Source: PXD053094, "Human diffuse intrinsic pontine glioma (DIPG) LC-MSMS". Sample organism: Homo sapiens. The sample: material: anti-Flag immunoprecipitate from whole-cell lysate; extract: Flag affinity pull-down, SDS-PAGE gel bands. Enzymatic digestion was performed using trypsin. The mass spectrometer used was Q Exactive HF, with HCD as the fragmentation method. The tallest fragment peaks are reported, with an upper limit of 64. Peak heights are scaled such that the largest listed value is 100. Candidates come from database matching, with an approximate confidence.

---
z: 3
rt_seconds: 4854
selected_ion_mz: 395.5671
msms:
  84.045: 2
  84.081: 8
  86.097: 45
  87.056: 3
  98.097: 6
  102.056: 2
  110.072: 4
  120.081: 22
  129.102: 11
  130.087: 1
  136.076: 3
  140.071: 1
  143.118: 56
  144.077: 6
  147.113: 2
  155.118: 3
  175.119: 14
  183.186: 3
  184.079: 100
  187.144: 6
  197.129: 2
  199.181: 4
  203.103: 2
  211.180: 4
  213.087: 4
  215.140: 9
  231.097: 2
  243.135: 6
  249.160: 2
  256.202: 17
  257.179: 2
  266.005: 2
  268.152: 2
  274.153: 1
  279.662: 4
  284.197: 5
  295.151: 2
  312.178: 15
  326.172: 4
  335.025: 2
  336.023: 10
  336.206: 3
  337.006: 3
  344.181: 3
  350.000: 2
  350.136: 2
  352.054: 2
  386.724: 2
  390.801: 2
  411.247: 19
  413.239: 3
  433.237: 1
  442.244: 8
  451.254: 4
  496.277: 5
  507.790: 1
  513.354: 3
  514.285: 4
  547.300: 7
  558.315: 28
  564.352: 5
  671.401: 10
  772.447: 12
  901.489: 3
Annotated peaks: 175.12 [y1] | 312.18 [y2] | 411.25 [y3] | 558.32 [y4] | 279.66 [y4²⁺] | 671.40 [y5] | 336.21 [y5²⁺] | 772.45 [y6] | 386.72 [y6²⁺] | 901.49 [y7] | 507.79 [y8²⁺] | 284.20 [b2] | 413.24 [b3] | 514.29 [b4] | 295.15 [y2-NH3] | 442.24 [y7-H2O²⁺] | 496.28 [b4-H2O] | 143.12 [a1] | 256.20 [a2] | 187.14 [internal TL-CO] | 197.13 [internal TL-H2O] | 203.10 [internal ET-CO] | 213.09 [internal ET-H2O] | 215.14 [internal TL] | 231.10 [internal ET] | 243.14 [internal LE] | 326.17 [internal LET-H2O] | 344.18 [internal LET] | 84.05 [E-H2O immonium] | 86.10 [L/I immonium] | 102.06 [E immonium] | 110.07 [H immonium] | 120.08 [F immonium]
First choice: [+57.0215]-LLETLFVHR
Confidence: fairly confident
Precursor error: +6.8 ppm | Explained intensity: 61% | Cleavages seen: 8 of 8 | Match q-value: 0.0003